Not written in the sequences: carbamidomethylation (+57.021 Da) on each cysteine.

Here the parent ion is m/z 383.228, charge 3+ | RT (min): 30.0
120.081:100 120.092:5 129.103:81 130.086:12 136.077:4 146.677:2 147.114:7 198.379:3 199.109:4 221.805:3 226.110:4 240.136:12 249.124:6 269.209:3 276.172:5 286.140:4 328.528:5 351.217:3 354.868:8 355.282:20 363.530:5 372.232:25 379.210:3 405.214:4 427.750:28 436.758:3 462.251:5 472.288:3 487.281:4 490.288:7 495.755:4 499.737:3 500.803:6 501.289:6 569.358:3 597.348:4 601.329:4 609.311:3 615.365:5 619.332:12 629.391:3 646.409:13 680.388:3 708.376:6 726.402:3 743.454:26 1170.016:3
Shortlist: {"FKEPPRFVK": "99%"}
Modified residues: none | Chemical formula: C56H86N14O12 | Calculated mass: 1146.6550 Da | Share of listed intensity explained: 66% | Bonds covered: 5 of 8 | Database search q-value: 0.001
Ion assignments:
- imm(F), 120.081
- y1-18, 129.103
- y1-17, 130.086
- y1, 147.114
- b2, 276.172
- int. PPR, 351.217
- y6^2, 372.232
- b3, 405.214
- y7-18^2, 427.750
- y7^2, 436.758
- y8^2, 500.803
- b8^2, 501.289
- y5, 646.409
- y6, 743.454

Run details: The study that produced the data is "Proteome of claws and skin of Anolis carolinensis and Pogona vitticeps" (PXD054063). Species in the dataset: Anolis carolinensis and Pogona vitticeps. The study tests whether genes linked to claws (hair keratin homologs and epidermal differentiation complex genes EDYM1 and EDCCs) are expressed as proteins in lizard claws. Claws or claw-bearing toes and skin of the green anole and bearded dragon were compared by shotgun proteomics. Proteolysis was carried out with trypsin. Note that the data were acquired on Orbitrap Exploris 480 with HCD fragmentation.